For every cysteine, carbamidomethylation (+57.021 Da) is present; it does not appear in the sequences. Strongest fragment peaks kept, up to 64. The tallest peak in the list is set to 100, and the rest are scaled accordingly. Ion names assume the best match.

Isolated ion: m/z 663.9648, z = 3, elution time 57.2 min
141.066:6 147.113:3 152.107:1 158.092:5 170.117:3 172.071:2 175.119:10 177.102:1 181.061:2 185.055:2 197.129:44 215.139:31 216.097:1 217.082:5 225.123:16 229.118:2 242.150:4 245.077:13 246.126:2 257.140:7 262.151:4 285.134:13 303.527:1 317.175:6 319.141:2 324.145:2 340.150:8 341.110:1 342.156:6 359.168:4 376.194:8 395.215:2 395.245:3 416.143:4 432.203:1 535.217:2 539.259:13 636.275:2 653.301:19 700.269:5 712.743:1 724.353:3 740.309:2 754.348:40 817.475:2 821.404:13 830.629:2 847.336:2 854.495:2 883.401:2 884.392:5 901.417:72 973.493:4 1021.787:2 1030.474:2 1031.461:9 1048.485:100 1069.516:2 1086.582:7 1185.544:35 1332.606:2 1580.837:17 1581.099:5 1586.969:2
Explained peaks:
ion	m/z
y1-NH3+	158.09
int(NG)	172.07
y1+	175.12
a2+	215.14
int(TN)	216.10
int(DE-CO)	217.08
b2-H2O+	225.12
int(LD)	229.12
int(DE)	245.08
int(FH-CO)	257.14
y2+	262.15
int(FH)	285.13
int(NGF)	319.14
b3-H2O+	340.15
int(GFH)	342.16
y3-NH3+	359.17
y3+	376.19
int(DENG)	416.14
int(FHF)	432.20
y4+	539.26
y5-NH3+	636.28
y5+	653.30
y6+	754.35
y7-H2O+	883.40
y7-NH3+	884.39
y7+	901.42
y8-H2O+	1030.47
y8-NH3+	1031.46
y8+	1048.49
y9+	1185.54
y10+	1332.61
Best match: ELDENGFHFFTNYNSR, 99%
Mods: none
Molecular formula: C89H120N24O29
Calculated mass: 1988.8653 Da
Precursor mass error: +3.6 ppm
Share of listed intensity explained: 74%
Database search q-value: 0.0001
Precursor neutral mass: 1988.873 Da
Residues the ladder does not order: E1-G6

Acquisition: This sample is of Schistosoma mansoni origin. Sample details: material: esophageal fragment; time: adult, 45 days after mouse infection. The proteins underwent trypsin digestion.